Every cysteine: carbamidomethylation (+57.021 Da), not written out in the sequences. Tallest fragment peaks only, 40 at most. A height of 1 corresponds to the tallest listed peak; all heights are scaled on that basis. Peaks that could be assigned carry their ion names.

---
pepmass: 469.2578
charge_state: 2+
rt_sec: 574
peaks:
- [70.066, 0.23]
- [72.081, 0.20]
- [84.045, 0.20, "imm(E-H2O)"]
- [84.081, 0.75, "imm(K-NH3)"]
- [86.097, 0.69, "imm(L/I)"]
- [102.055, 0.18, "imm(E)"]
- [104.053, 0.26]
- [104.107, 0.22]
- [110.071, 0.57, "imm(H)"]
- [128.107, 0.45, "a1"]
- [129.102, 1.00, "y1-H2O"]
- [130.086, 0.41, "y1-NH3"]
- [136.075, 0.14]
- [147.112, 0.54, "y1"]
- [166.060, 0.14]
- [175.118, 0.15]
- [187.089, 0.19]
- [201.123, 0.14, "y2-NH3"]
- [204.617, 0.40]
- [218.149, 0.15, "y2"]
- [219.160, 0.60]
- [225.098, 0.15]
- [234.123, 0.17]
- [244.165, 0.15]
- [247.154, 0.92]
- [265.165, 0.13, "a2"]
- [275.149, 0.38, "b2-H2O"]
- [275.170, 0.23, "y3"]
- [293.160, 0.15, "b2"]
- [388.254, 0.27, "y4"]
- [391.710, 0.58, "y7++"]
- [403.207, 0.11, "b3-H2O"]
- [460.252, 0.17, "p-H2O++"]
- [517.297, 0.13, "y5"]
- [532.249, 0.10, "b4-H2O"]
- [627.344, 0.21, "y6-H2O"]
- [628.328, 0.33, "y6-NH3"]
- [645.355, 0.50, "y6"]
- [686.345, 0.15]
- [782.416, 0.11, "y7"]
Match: (ac)-LHQELGAK
How sure: 0.90
Mods: acetylation on the N-terminus
Chemical formula: C41H68N12O13
Intensity explained: 68%
Backbone bonds with an ion: 7 of 7
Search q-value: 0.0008
Organism: Mus musculus
Observed mass: 936.501 Da
Stretches of unproven order: none

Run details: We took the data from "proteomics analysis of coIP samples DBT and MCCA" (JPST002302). Organism of origin: Mus musculus. Experimental condition: genotype: wild type; treatment: anti-MCCA antibody pull-down. Cleaved with trypsin. Acquisition details: instrument Q Exactive, fragmentation HCD.